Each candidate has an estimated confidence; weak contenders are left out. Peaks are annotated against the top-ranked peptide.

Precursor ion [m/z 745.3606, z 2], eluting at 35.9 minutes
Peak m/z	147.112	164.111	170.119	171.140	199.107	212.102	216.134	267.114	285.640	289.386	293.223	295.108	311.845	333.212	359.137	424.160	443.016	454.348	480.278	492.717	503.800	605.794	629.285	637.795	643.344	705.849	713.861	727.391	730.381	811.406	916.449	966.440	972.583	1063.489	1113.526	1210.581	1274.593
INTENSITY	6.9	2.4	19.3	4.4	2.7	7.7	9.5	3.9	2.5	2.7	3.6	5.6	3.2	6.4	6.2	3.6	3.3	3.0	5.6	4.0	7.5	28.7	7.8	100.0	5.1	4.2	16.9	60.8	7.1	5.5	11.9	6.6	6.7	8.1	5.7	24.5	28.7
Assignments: y1 at 147.112, y3 at 333.212, y4 at 480.278, y5 at 643.344, y6 at 730.381, y7 at 916.449, y8 at 1063.489, y10 at 1274.593, y10(2+) at 637.795, b2 at 216.134, y9-CH4SO at 1113.526, y10-CH4SO at 1210.581, y10-CH4SO(2+) at 605.794, y10-NH3(2+) at 629.285, b2-NH3 at 199.107, int PN at 212.102, int PNM(ox) at 359.137
Sequences that fit:
* SKPNM(ox)WSYFSVK [99%]
PTMs: oxidation on M5; Chemical formula: C69H100N16O19S; Theoretical neutral mass: 1488.7071 Da; Precursor mass error: -0.3 ppm; Matched intensity: 62%; Backbone bonds with an ion: 8 of 11; Measured neutral mass: 1488.707 Da

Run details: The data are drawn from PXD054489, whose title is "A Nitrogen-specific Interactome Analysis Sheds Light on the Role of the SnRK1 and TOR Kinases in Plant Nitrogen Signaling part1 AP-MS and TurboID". The biological source of the sample is Arabidopsis thaliana. Enzymatic digestion was performed using trypsin. Instrument of acquisition: Q Exactive.